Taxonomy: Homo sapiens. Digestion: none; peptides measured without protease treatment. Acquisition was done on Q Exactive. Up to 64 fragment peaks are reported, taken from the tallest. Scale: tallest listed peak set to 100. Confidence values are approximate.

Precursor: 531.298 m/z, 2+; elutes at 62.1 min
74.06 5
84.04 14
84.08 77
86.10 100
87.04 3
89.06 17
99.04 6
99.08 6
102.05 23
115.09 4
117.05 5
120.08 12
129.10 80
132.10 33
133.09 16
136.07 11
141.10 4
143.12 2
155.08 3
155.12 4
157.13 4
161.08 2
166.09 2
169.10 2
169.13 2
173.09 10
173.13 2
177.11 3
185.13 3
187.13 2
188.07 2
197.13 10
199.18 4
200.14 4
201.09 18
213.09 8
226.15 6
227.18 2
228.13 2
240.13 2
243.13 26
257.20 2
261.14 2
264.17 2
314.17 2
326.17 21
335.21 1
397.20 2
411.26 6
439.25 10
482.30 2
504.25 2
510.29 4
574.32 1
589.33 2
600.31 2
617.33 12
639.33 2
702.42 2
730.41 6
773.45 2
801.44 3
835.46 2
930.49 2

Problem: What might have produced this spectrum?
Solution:
  KYPDLIAEL (secure, 99%)

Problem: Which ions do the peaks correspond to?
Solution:
84.04	imm. E-H2O
84.08	imm. K-NH3
86.10	imm. L/I
102.05	imm. E
132.10	y1
136.07	imm. Y
243.13	y2-H2O
261.14	y2
264.17	a2
314.17	y3-H2O
326.17	internal-PDL
439.25	internal-PDLI
504.25	b4
510.29	internal-PDLIA
589.33	a5
600.31	b5-NH3
617.33	b5
639.33	internal-PDLIAE
702.42	a6
730.41	b6
773.45	a7
801.44	b7
930.49	b8

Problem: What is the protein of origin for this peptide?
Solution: Dipeptidase 1 (DPEP1, P16444), residues 320 to 328.

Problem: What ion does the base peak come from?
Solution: That's imm. L/I at m/z 86.10, in other words the immonium ion of leucine or isoleucine.

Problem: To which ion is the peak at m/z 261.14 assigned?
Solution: The peak at m/z 261.14 comes from y2, that is, the last 2 residues (EL), charge 1+.

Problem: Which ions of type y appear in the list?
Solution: y1 and y2.